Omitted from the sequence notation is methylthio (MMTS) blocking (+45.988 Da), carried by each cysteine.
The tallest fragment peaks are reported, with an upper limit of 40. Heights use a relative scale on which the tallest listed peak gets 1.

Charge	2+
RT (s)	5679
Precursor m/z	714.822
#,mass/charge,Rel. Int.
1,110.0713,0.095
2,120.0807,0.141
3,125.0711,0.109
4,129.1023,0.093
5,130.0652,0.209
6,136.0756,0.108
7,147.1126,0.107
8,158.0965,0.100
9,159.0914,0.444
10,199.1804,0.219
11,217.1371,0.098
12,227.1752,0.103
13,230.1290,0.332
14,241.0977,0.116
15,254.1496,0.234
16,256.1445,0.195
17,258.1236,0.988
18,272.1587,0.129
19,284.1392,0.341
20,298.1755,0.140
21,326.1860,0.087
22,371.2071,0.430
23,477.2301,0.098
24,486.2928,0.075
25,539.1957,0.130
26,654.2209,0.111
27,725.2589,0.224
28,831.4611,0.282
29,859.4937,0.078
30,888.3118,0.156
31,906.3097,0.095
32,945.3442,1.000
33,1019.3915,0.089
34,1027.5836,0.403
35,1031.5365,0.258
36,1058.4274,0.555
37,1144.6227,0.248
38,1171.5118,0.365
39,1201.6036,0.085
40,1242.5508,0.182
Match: WALLGYADDQCK - almost certain
Modifications: only the fixed ones
Cleavages seen: 8 of 11
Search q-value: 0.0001
Observed mass: 1427.629 Da
Marked peaks: 147.11 = y1 | 539.20 = y4 | 654.22 = y5 | 725.26 = y6 | 945.34 = y8 | 1058.43 = y9 | 1171.51 = y10 | 1242.55 = y11 | 258.12 = b2 | 371.21 = b3 | 129.10 = y1-H2O | 230.13 = a2 | 199.18 = internal LL-CO | 227.18 = internal LL | 136.08 = immonium Y | 159.09 = immonium W

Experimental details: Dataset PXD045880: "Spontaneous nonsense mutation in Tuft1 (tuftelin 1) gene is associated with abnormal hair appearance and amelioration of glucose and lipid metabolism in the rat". Organism: Rattus norvegicus. Recorded for this sample: strain: BXH6 recombinant inbred; material: liver; genotype: wild type. Proteins were digested with trypsin. Peptides were fragmented with HCD and the spectra were recorded on Orbitrap Exploris 480.